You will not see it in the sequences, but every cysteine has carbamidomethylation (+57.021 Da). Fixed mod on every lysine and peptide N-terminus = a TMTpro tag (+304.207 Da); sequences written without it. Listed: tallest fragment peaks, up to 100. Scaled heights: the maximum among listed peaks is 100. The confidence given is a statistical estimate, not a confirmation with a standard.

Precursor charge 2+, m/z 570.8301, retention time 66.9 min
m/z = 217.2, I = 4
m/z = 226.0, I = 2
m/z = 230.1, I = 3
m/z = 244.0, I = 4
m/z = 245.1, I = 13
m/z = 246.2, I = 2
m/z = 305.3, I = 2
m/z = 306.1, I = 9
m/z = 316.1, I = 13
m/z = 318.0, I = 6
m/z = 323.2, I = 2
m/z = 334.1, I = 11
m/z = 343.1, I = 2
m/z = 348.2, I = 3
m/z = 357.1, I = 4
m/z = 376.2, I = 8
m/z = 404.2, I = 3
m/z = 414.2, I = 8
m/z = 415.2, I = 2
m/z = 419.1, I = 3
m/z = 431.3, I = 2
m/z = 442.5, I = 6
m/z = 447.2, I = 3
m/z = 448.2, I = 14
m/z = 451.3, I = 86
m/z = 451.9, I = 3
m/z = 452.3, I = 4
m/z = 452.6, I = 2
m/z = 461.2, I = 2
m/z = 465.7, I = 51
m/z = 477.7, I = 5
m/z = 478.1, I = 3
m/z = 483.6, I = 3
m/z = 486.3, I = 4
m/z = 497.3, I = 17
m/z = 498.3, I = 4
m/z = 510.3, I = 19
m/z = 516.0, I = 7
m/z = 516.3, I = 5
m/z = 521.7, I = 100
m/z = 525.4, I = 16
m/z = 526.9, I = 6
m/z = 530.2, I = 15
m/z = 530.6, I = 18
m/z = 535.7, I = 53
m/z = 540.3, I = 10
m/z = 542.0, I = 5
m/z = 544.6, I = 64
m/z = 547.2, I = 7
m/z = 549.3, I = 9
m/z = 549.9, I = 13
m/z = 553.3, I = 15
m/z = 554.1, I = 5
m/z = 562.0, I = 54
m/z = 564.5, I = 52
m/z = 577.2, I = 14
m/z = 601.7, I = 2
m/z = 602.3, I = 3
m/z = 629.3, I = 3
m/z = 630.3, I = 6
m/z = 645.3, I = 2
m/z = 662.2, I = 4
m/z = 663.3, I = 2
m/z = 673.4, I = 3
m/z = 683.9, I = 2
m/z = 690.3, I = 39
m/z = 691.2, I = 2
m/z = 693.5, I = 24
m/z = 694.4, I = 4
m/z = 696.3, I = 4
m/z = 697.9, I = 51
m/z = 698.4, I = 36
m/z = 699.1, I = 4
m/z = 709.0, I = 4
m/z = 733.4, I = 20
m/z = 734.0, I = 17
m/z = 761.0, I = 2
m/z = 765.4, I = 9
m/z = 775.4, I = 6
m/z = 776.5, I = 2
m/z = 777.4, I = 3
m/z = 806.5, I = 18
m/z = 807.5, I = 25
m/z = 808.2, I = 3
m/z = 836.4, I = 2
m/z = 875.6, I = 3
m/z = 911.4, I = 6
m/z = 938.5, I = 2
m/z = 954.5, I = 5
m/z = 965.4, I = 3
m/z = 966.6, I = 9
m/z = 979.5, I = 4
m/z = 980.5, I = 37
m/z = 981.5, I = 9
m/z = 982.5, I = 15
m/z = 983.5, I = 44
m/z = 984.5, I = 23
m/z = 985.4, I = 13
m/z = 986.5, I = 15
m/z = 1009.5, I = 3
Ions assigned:
448.2,y3
547.2,y4
765.4,y6
376.2,b1
447.2,b2
693.5,b4
806.5,b5
966.6,b6
530.2,y4-NH3
562.0,parent-H2O++
Top candidate: AAFVLCR (confidence 0.90)
Elemental formula: C45[13C]7H86N12[15N]2O12S
Theoretical neutral mass: 1139.6446 Da
Backbone bonds with an ion: 6 of 6
Protein match: Uncharacterized protein (KY5_1008, A0A291Q3F3)
Protein positions: 154-160
Protein's organism: Streptomyces formicae
Observed mass: 1139.646 Da

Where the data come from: Sample species: Streptomyces formicae. Sample details: material: whole-cell biomass; medium: SFM agar; time: 5 days growth. Proteolytic enzyme: trypsin. The measurements used Orbitrap Eclipse as the mass spectrometer and CID for fragmentation. Fragment masses are of low resolution, good to about 0.5 m/z.